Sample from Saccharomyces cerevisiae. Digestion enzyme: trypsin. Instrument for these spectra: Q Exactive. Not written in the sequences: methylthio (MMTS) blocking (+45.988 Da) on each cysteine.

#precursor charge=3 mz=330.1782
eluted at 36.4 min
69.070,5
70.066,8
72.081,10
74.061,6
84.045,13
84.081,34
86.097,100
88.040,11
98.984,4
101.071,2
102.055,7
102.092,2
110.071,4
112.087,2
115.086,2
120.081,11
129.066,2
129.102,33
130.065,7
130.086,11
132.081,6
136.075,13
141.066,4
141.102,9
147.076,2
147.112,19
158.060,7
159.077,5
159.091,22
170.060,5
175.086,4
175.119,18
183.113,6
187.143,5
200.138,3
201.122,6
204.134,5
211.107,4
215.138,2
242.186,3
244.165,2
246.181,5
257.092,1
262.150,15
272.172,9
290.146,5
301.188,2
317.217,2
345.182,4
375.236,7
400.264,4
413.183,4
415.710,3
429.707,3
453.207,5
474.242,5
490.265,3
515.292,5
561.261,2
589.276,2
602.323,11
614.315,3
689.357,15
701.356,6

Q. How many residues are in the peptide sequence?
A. It contains 8 residues.

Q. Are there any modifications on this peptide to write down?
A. None.

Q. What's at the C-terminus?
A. Lysine (K)

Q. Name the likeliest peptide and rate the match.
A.
- IWSSDRPK (almost certain, 99%)

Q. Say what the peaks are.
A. y1 147.112; y1(2+) 74.061; y2 244.165; y3 400.264; y4 515.292; y5 602.323; y6 689.357; y6(2+) 345.182; y1-H2O 129.102; y1-NH3 130.086; y7-NH3(2+) 429.707; a2 272.172; imm. P 70.066; imm. K-NH3 84.081; imm. L/I 86.097; imm. D 88.040; imm. R-NH3 112.087; imm. W 159.091

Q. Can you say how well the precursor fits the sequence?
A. The computed m/z is 330.1785; the error is therefore -1.0 ppm.

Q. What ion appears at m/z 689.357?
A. m/z 689.357 is due to y6, that is, the last 6 residues (SSDRPK), charge 1+.

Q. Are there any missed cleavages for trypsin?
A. There are none.